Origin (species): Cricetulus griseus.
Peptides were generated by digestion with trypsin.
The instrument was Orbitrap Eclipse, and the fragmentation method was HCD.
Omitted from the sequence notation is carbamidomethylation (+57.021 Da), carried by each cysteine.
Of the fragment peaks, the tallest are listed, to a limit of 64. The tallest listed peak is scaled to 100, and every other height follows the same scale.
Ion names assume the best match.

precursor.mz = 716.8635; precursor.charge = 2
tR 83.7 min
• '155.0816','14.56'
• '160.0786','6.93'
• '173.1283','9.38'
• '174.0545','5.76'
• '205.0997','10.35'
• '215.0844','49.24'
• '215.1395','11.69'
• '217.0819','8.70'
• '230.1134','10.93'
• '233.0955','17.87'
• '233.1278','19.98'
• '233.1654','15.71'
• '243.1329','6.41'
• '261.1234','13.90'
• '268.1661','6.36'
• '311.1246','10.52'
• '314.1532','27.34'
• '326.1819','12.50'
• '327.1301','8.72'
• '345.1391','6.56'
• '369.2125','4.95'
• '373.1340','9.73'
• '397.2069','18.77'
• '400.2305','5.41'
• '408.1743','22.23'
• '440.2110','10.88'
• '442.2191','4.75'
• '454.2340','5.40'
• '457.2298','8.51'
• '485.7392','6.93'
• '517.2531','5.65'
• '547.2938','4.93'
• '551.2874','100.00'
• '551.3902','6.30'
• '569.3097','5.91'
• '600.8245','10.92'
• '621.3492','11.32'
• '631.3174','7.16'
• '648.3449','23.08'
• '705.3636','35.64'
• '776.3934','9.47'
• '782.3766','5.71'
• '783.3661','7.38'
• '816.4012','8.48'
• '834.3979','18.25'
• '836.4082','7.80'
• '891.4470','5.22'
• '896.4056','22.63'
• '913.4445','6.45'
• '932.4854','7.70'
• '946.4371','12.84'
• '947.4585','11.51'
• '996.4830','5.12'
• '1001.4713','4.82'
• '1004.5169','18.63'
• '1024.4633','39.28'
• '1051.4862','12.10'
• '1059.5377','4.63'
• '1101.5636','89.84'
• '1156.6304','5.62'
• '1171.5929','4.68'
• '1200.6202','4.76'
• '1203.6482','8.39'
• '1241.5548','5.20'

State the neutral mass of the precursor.
A neutral mass of 1431.712 Da follows from (m/z − 1.00728) × 2.

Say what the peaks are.
  326.1819 y3+
  454.2340 y4+
  551.2874 y5+
  648.3449 y6+
  705.3636 y7+
  834.3979 y8+
  1004.5169 y10+
  1101.5636 y11+
  1200.6202 y12+
  600.8245 y12++
  233.0955 b2+
  631.3174 y6-NH3+
  816.4012 y8-H2O+
  215.0844 b2-H2O+
  314.1532 b3-H2O+
  205.0997 a2+
  155.0816 internal PG
  215.1395 internal LE-CO
  243.1329 internal LE
  268.1661 internal PGL
  397.2069 internal PGLE
  517.2531 internal PPQHG

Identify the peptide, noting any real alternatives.
MTVPGLEGPPQHGL [99%]

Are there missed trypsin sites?
Missed sites: 0.

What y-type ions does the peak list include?
y3, y4, y5, y6, y7, y8, y10, y11 and y12.

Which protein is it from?
Fatty acid synthase (Fasn, G3GXD7), residues 1160 to 1173; the same sequence is also encoded elsewhere (other genes: 1).

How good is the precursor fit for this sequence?
With a calculated m/z of 716.8663, the error comes to -3.9 ppm.